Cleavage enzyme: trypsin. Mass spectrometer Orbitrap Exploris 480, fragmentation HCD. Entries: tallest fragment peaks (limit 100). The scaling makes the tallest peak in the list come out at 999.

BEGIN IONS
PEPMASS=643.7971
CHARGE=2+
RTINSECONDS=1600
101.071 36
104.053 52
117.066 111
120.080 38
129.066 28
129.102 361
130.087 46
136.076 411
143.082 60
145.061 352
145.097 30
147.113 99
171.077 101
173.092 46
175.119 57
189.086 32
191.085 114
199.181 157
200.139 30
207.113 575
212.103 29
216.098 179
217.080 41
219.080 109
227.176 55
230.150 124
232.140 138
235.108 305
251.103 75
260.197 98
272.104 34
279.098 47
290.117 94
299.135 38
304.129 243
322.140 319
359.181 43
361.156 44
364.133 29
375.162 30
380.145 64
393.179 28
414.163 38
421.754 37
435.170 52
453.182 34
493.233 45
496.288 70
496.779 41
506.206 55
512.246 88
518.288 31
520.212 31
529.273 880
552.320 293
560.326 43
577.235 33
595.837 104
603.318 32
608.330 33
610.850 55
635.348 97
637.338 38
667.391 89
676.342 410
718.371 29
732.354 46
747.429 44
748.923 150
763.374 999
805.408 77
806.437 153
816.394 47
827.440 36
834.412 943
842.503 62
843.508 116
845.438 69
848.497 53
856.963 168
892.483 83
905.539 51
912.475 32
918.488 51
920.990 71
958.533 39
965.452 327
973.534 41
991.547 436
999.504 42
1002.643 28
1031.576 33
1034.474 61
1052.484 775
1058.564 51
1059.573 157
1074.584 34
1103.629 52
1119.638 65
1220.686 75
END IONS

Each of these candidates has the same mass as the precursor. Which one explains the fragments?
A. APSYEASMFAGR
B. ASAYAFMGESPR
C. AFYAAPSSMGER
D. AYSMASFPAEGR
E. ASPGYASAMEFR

The answer is D. Match counts for b and y ions: 2 for A, 2 for B, 1 for C, 11 for D and 1 for E.

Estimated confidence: 0.99
Fragment matches: 104.05: imm(M), 120.08: imm(F), 136.08: imm(Y), 175.12: y1, 191.09: internal SM-CO, 207.11: a2, 219.08: internal SM, 232.14: y2, 235.11: b2, 251.10: internal YS, 272.10: internal SMA-H2O, 290.12: internal SMA, 304.13: b3-H2O, 322.14: b3, 435.17: b4-H2O, 453.18: b4, 506.21: b5-H2O, 512.25: y5-NH3, 529.27: y5, 676.34: y6, 763.37: y7, 816.39: y8-H2O, 834.41: y8, 965.45: y9, 1034.47: y10-H2O, 1052.48: y10
Likely co-fragmented peptide: SGATDYLTKPFTKEELK, charge 3, m/z 643.34; its peaks: 145.06: b2, 147.11: y1, 216.10: b3, 260.20: y2, 747.43: y6, 991.55: y8, 1119.64: y9, 1220.69: y10